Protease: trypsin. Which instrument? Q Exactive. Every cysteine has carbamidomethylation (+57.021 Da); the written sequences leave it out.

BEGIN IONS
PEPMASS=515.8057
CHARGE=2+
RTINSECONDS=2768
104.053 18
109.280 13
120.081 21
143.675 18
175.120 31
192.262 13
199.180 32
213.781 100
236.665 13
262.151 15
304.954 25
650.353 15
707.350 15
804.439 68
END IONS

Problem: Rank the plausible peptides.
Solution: ILGPQFLSR
Confidence in the match: 0.99

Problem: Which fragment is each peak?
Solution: 120.08: imm(F), 175.12: y1, 199.18: a2, 262.15: y2, 650.35: y5, 804.44: y7